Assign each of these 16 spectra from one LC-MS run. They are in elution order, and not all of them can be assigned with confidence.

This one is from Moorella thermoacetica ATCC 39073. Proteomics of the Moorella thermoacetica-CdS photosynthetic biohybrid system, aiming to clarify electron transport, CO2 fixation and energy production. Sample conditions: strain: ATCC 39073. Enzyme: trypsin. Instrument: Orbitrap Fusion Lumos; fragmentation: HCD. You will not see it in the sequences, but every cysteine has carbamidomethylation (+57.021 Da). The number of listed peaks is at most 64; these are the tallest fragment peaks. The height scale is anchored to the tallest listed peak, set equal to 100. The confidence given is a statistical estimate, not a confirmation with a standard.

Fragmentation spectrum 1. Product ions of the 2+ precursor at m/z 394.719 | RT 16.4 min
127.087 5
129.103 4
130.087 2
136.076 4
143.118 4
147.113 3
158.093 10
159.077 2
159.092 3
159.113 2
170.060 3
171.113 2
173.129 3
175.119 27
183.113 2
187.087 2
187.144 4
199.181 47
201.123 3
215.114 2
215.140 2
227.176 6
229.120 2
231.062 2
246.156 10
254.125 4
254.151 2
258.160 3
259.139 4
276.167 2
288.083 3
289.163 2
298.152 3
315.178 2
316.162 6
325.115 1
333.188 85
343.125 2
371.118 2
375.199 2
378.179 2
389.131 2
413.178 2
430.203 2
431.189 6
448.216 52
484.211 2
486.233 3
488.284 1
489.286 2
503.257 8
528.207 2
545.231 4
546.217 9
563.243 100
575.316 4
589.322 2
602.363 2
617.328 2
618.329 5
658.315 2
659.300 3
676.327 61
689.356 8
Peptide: VAELEAR at M+1 (0.70) or ILDNGTR (0.10) or another sequence or form (0.20)
The evidence is split between these peptides.
Measured neutral mass: 787.423 Da (M+1 peak)
Marked peaks for the first candidate: {"y1": 175.12, "y2": 246.16, "y3": 375.20, "y4": 488.28, "y5": 617.33, "b2": 171.11, "y1-NH3": 158.09, "a2": 143.12, "y5 isotope": 618.33}

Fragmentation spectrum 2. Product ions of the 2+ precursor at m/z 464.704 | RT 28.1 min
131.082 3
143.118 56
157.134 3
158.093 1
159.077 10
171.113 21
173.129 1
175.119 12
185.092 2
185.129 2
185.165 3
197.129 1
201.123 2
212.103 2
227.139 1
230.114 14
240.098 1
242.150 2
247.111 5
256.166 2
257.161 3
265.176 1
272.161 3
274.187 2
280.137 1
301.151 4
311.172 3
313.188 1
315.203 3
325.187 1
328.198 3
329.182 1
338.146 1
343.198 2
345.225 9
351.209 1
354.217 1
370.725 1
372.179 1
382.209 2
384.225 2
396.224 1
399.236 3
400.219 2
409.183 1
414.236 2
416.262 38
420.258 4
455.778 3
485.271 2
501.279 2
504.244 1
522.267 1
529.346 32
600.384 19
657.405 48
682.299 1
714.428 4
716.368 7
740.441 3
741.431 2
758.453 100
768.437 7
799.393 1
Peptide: EHAALCPM (0.40) or another sequence or form (0.60)
Measured neutral mass: 927.393 Da
Marked peaks: {"y2": 247.11, "b3": 338.15, "b4": 409.18, "b5": 522.27, "b6": 682.30}

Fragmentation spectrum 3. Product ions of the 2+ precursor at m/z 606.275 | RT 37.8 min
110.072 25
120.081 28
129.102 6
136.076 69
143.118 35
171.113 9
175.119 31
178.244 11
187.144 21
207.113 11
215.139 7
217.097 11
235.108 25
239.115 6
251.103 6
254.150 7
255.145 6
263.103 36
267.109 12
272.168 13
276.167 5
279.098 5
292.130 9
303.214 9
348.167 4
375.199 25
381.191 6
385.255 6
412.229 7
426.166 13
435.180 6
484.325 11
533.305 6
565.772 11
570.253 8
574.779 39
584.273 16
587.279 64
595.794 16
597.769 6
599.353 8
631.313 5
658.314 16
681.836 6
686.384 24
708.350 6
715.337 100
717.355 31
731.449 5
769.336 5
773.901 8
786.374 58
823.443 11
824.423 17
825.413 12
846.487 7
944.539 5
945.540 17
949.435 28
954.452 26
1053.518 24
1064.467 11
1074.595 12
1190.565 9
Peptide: FDYAGAPDAER (0.90)
Modified residues: none; Measured neutral mass: 1210.535 Da; Residues the ladder does not order: P7-D8, A9-E10
Marked peaks: {"y1": 175.12, "y3": 375.20, "y5": 587.28, "y6": 658.31, "y7": 715.34, "y8": 786.37, "y9": 949.44, "y10": 1064.47, "b2": 263.10, "b3": 426.17, "y5-NH3": 570.25, "a2": 235.11, "DY-CO internal": 251.10, "DY internal": 279.10, "YAG internal": 292.13, "Imm-F": 120.08, "Imm-Y": 136.08}

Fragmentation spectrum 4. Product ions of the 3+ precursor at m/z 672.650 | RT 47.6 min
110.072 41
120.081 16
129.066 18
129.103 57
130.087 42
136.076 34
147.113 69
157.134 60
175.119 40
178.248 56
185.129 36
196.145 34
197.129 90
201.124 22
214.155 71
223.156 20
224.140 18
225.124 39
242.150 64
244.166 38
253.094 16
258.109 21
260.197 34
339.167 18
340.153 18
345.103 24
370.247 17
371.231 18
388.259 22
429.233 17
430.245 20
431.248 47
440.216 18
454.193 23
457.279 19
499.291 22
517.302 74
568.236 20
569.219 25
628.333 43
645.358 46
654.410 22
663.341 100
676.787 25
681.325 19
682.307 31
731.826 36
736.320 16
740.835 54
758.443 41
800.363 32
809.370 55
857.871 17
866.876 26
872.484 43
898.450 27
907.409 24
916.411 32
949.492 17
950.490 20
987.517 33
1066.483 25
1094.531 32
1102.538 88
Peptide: ALVDHPDQVSVNQIEGEK + a calcium ion in place of two protons (+37.947 Da) (site open) (0.40) or another sequence or form (0.60)
Measured neutral mass: 2014.928 Da
Marked peaks: {"y1": 147.11, "y13++": 740.84, "y14++": 809.37, "y15++": 866.88, "y16++": 916.41, "b2": 185.13, "y1-H2O": 129.10, "y1-NH3": 130.09, "y13-H2O++": 731.83, "y15-H2O++": 857.87, "y16-H2O++": 907.41, "a2": 157.13, "Imm-H": 110.07}

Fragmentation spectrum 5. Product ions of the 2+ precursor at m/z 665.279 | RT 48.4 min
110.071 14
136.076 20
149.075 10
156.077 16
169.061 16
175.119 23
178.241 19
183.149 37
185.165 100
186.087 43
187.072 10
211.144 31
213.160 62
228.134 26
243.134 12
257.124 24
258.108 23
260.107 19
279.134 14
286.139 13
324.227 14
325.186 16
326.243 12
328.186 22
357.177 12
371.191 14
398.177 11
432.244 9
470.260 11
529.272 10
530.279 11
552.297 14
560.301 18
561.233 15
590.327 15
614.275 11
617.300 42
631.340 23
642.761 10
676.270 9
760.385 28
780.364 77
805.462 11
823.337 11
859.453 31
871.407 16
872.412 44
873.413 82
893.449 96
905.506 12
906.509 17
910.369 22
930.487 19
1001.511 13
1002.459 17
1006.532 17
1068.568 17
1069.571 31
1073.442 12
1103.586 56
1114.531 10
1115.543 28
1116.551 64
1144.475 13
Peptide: GQAYSFDYGNAH (0.90)
Modified residues: none; Measured neutral mass: 1328.543 Da; Residues the ladder does not order: G1-Q2, D7-Y8, G9-A11
Marked peaks: {"y1": 156.08, "y4": 398.18, "y6": 676.27, "y7": 823.34, "y8": 910.37, "y9": 1073.44, "y10": 1144.48, "b2": 186.09, "b3": 257.12, "b2-NH3": 169.06, "Imm-H": 110.07, "Imm-Y": 136.08}

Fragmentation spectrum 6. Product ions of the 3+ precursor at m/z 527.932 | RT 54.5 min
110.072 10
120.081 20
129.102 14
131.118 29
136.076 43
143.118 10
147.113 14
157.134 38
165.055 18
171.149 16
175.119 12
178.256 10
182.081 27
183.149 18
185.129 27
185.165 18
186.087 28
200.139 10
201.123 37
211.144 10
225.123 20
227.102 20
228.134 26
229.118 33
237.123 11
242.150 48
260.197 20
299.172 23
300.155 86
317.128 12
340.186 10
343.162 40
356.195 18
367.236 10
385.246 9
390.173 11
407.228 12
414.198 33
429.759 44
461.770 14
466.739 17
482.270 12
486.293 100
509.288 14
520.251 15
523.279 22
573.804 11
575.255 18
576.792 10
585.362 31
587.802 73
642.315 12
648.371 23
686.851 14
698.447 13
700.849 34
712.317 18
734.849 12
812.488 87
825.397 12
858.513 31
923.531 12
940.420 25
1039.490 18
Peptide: IGQMLVDIHGQHAY (0.98)
Modified residues: none; Measured neutral mass: 1580.774 Da; Residues the ladder does not order: G2-Q3, G10-Q11, H12-A13
Marked peaks: {"y1": 182.08, "y3": 390.17, "y5": 575.26, "y6": 712.32, "y7": 825.40, "y8": 940.42, "y9": 1039.49, "y9++": 520.25, "y10++": 576.79, "y11++": 642.32, "y13++": 734.85, "b3": 299.17, "b13++": 700.85, "b11-H2O++": 587.80, "a2": 143.12, "GQM internal": 317.13, "Imm-H": 110.07, "Imm-Y": 136.08}

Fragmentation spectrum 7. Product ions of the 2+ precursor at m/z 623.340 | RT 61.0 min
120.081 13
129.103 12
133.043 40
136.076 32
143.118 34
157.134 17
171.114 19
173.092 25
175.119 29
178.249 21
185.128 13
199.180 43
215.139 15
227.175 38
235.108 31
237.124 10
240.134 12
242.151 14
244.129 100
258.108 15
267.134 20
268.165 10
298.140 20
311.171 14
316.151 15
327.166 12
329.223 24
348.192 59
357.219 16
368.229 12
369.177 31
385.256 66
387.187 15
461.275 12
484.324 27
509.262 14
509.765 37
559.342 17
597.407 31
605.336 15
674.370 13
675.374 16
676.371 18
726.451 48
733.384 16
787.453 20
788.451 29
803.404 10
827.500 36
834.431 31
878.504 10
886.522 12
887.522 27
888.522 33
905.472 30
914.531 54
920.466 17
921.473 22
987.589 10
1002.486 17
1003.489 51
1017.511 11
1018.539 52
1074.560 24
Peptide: GLCSTELVPLR at M+1 (0.99)
Modified residues: only the fixed ones; Measured neutral mass: 1244.665 Da (M+1 peak); Residues the ladder does not order: G1-L2, P9-L10
Marked peaks: {"y1": 175.12, "y3": 385.26, "y4": 484.32, "y5": 597.41, "y6": 726.45, "y7": 827.50, "y8": 914.53, "y9": 1074.56, "b2": 171.11, "y3-NH3": 368.23, "a2": 143.12, "Imm-C(cam)": 133.04}

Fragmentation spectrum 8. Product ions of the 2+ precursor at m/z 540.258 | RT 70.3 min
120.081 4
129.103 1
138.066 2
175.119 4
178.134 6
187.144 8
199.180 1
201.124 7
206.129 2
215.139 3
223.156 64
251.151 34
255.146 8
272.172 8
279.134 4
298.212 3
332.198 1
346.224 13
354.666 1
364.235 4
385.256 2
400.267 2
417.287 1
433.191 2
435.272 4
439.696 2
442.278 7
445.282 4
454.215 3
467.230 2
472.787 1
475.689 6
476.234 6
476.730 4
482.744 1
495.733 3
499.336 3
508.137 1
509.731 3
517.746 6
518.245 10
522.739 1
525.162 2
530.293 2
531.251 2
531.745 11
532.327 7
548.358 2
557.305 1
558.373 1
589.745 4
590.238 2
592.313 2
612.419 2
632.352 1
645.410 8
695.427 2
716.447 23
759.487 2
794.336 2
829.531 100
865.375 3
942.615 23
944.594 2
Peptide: no confident match
Measured neutral mass: 1078.501 Da

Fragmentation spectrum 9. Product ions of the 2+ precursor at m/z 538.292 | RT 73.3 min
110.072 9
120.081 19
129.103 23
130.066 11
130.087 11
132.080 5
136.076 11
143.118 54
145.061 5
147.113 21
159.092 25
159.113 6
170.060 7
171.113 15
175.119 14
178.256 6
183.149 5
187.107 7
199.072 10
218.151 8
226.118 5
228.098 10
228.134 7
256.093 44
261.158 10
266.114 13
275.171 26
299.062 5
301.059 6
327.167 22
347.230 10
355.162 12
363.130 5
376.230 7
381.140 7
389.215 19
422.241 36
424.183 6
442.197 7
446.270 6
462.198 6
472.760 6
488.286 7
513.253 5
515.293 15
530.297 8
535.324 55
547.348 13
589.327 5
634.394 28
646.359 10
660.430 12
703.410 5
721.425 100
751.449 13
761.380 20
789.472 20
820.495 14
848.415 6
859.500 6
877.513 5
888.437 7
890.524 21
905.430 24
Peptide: DT[Dehydrated]GVSVLFGAK (0.45) or D[Dehydrated]TGVSVLFGAK (0.45)
Localization is not certain.
Measured neutral mass: 1074.569 Da
Marked peaks for the first candidate: {"y1": 147.11, "y2": 218.15, "y3": 275.17, "y4": 422.24, "y5": 535.32, "y6": 634.39, "y7": 721.43, "y8": 820.50, "y9": 877.51, "b2": 199.07, "b3": 256.09, "b4": 355.16, "b5": 442.20, "y1-H2O": 129.10, "y1-NH3": 130.09, "y7-H2O": 703.41, "y9-H2O": 859.50, "b5-H2O": 424.18, "a3": 228.10, "a4": 327.17, "VS-CO internal": 159.11, "VS internal": 187.11, "LF internal": 261.16, "Imm-F": 120.08}

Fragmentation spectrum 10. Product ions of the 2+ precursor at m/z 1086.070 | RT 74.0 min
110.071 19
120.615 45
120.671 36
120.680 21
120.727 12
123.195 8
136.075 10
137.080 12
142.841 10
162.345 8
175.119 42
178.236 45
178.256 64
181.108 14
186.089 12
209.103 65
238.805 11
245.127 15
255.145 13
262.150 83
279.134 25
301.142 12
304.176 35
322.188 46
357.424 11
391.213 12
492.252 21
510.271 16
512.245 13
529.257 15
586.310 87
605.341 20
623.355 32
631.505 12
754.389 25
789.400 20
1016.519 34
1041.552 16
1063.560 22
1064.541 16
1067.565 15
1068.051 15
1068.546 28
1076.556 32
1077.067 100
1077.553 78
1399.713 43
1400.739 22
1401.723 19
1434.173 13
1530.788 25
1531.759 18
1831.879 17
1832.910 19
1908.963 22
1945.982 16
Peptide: HAISTIMPFRPVNLMAESR at M+1 (0.90)
Modified residues: none; Taxon: Moorella thermoacetica; Measured neutral mass: 2170.125 Da (M+1 peak); Residues the ladder does not order: H1-A2, S4-T5, P8-R10, P11-E17
Marked peaks: {"y1": 175.12, "y2": 262.15, "y9": 1016.52, "b2": 209.10, "b3": 322.19, "b5": 510.27, "b6": 623.36, "b7": 754.39, "b17": 1908.96, "y2-NH3": 245.13, "y12-NH3": 1399.71, "b3-H2O": 304.18, "b4-H2O": 391.21, "b5-H2O": 492.25, "b6-H2O": 605.34, "a2": 181.11, "precursor-H2O++": 1076.56, "Imm-H": 110.07, "precursor-H2O++ isotope": 1077.07}

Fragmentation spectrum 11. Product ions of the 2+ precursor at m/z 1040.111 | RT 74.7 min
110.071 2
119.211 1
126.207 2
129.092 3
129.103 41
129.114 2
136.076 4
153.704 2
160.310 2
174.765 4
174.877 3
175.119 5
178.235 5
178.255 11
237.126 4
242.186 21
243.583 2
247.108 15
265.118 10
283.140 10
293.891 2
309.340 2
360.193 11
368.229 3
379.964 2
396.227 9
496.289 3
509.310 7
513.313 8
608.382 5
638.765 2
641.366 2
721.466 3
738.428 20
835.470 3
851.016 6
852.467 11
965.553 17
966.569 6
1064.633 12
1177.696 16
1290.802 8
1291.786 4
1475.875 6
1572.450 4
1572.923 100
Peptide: YTLKPGQILVLNPGAPAAVR at M+1 (0.99)
Modified residues: none; Measured neutral mass: 2078.207 Da (M+1 peak); Residues the ladder does not order: Y1-T2, G6-Q7, G14-A15, P16-V19
Marked peaks: {"y1": 175.12, "y5": 513.31, "y7": 641.37, "y8": 738.43, "y9": 852.47, "y10": 965.55, "y11": 1064.63, "y12": 1177.70, "y13": 1290.80, "y15": 1475.88, "y16": 1572.92, "y17++": 851.02, "b2": 265.12, "y5-NH3": 496.29, "b2-H2O": 247.11, "b3-H2O": 360.19, "a2": 237.13, "LK internal": 242.19, "PGQ internal": 283.14, "PGQI internal": 396.23, "PGQIL internal": 509.31, "PGQILV internal": 608.38, "Imm-R": 129.11, "Imm-Y": 136.08}

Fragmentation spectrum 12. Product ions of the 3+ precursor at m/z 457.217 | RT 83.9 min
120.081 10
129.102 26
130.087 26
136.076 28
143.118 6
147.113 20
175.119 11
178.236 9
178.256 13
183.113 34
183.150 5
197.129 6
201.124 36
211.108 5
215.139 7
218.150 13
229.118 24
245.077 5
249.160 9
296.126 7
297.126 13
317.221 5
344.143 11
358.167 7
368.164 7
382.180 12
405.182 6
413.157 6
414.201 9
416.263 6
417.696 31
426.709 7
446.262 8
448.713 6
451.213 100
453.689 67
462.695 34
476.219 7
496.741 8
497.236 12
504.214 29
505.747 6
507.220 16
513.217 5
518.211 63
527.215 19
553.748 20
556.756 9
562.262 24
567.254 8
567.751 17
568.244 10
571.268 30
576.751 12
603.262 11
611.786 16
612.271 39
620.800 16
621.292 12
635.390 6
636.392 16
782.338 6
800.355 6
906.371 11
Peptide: EVMNAILDEVAK and a calcium ion in place of two protons (+37.947 Da), position not fixed by the fragments (0.90)
Measured neutral mass: 1368.629 Da
Marked peaks: {"y1": 147.11, "y2": 218.15, "y3": 317.22, "y4": 446.26, "y9++": 505.75, "y10++": 571.27, "y11++": 620.80, "y11+++": 414.20, "b2": 229.12, "y1-H2O": 129.10, "y1-NH3": 130.09, "y9-H2O++": 496.74, "y9-NH3++": 497.24, "y10-H2O++": 562.26, "b2-H2O": 211.11, "b8-H2O": 906.37, "a2": 201.12, "precursor-H2O+++": 451.21}

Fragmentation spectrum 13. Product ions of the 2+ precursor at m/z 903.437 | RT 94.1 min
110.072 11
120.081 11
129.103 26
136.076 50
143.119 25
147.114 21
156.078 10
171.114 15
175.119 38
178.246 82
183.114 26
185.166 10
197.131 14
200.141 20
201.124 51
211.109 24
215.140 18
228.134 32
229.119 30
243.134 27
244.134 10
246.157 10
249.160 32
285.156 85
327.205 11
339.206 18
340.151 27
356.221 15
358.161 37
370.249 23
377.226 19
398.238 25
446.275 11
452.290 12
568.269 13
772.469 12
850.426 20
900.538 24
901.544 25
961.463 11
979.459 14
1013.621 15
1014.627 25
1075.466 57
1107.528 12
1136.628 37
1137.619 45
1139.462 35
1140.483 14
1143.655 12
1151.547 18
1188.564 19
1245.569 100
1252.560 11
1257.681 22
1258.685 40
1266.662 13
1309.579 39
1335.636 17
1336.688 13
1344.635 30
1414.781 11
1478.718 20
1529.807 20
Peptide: EVELDLQEGADMVMVK (0.99)
Modified residues: none; Measured neutral mass: 1804.859 Da; Residues the ladder does not order: E1-V2, D5-L6, G9-V13, M14-V15
Marked peaks: {"y1": 147.11, "y3": 377.23, "y8": 850.43, "y9": 979.46, "y10": 1107.53, "y12": 1335.64, "b2": 229.12, "b3": 358.16, "y1-H2O": 129.10, "y9-H2O": 961.46, "b2-H2O": 211.11, "b3-H2O": 340.15, "b5-H2O": 568.27, "a2": 201.12}

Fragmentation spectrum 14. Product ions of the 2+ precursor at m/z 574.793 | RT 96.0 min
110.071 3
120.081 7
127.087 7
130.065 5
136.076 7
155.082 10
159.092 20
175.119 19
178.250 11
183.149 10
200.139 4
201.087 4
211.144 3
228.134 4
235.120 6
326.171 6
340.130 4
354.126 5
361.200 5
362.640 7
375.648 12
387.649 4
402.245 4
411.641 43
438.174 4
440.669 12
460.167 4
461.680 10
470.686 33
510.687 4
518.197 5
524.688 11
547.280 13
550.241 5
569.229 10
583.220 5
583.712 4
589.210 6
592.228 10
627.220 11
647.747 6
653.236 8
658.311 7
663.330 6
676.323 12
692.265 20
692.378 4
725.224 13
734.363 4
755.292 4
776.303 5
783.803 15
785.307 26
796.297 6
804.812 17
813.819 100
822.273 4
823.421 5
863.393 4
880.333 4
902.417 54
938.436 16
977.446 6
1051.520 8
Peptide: PLDMAELFGR (0.75) or another sequence or form (0.25)
Measured neutral mass: 1147.571 Da
Marked peaks: {"y1": 175.12, "y6": 692.38, "y7": 823.42, "y8": 938.44, "y9": 1051.52, "b2": 211.14, "b3": 326.17, "y3-H2O": 361.20, "a2": 183.15, "Imm-F": 120.08}

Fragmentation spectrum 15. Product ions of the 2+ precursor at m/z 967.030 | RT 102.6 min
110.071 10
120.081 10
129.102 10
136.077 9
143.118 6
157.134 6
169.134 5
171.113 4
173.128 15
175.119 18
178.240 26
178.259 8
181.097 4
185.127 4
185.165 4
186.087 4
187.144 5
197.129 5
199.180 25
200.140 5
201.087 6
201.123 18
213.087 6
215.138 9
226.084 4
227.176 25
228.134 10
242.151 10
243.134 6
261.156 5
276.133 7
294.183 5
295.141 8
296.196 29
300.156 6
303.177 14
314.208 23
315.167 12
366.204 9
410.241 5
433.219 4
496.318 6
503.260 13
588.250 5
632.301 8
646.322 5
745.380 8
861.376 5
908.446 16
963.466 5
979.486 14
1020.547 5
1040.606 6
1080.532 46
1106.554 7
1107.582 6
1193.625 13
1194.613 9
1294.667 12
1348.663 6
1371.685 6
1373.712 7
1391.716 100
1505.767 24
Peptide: IISLNPTITAYLEAEQR at M+1 (0.99)
Modified residues: none; Taxon: Moorella thermoacetica; Measured neutral mass: 1932.045 Da (M+1 peak); Residues the ladder does not order: A14-E15
Marked peaks: {"y1": 175.12, "y2": 303.18, "y4": 503.26, "y5": 632.30, "y6": 745.38, "y7": 908.45, "y8": 979.49, "y9": 1080.53, "y10": 1193.63, "y11": 1294.67, "y12": 1391.72, "y13": 1505.77, "b2": 227.18, "b3": 314.21, "y12-H2O": 1373.71, "b3-H2O": 296.20, "a2": 199.18, "IS-CO internal": 173.13, "TI-CO internal": 187.14, "TI-H2O internal": 197.13, "LN-CO internal": 200.14, "EA internal": 201.09, "IS internal": 201.12, "TI internal": 215.14, "LN internal": 228.13, "LE internal": 243.13, "SLN internal": 315.17, "Imm-Y": 136.08}

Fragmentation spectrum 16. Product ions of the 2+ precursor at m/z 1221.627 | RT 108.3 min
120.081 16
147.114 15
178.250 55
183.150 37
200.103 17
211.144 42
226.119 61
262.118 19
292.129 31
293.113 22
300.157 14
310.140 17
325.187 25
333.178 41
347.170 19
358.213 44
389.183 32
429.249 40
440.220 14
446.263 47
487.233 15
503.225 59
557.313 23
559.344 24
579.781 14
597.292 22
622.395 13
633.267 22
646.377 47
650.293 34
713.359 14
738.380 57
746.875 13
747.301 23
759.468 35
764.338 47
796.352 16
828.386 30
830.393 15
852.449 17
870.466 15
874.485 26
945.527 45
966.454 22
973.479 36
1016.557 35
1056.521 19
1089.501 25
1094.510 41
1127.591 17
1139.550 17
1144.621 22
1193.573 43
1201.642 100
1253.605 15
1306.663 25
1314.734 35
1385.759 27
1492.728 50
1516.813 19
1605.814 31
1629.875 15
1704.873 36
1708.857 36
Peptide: LDDISHDGLQVIADIVPIFAQY (0.90)
Modified residues: none; Measured neutral mass: 2441.239 Da; Residues the ladder does not order: L1-D7, G8-L9, A13-D14, P17-A20, Q21-Y22
Marked peaks: {"y2": 310.14, "y6": 738.38, "b7": 796.35, "b9": 966.45, "b10": 1094.51, "b11": 1193.57, "b11++": 597.29, "b12": 1306.66, "b14": 1492.73, "b14++": 746.88, "b15": 1605.81, "b16": 1704.87, "y2-H2O": 292.13, "y2-NH3": 293.11, "y15-NH3": 1629.88, "IAD internal": 300.16, "FAQ internal": 347.17, "PIF internal": 358.21, "PIFA internal": 429.25, "Imm-F": 120.08}